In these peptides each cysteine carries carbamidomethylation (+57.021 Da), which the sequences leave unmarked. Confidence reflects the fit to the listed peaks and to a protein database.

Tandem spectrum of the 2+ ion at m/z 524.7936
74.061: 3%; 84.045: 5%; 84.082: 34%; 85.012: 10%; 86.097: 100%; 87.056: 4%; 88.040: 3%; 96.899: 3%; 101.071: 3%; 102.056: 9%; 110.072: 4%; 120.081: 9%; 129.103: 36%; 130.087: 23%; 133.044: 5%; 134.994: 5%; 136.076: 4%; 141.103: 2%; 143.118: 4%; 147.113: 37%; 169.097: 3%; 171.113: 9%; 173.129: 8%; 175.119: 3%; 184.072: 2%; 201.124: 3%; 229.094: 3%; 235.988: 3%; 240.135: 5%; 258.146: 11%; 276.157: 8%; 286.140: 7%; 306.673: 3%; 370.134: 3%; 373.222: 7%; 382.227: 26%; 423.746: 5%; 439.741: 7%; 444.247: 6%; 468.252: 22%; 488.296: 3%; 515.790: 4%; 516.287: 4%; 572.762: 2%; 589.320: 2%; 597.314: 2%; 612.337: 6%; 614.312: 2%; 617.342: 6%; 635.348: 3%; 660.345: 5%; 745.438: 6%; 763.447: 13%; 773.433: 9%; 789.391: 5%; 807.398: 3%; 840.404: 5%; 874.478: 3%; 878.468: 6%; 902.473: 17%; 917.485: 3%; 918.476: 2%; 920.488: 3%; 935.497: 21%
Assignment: IGDFRALEK
Reliability: almost certain
Modified residues: none
Formula: C47H77N13O14
Monoisotopic mass: 1047.5713 Da
Error: +1.3 ppm
Share of listed intensity explained: 78%
Cleavages seen: 6 of 8
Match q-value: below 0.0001
From protein: Apoptosis-inducing factor 1, mitochondrial (Aifm1, Q9Z0X1)
Position in protein: 286-294
Order not fixed by the main ion series: F4-A6
Explained peaks: 86.097 -> Imm-L/I, 147.113 -> y1, 129.103 -> y1-H2O, 84.082 -> Imm-K-NH3, 382.227 -> y6^2+, 130.087 -> y1-NH3, 468.252 -> y8^2+, 935.497 -> y8, 902.473 -> b8, 763.447 -> y6, 258.146 -> a3, 171.113 -> b2, 773.433 -> b7, 120.081 -> Imm-F, 102.056 -> Imm-E, 276.157 -> y2, 439.741 -> y7^2+, 373.222 -> y6-H2O^2+, 286.140 -> b3, 878.468 -> y7, 745.438 -> y6-H2O, 84.045 -> Imm-E-H2O, 660.345 -> b6, 143.118 -> a2, 516.287 -> precursor-H2O^2+ M+1, 515.790 -> precursor-H2O^2+, 917.485 -> y8-H2O, 874.478 -> a8, 88.040 -> Imm-D, 488.296 -> int. FRAL, 918.476 -> y8-NH3

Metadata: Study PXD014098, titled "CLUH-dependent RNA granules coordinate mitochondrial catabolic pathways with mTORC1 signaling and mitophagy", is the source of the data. Organism: Mus musculus. Protease used: trypsin. Spectra from Q Exactive, fragmentation method HCD.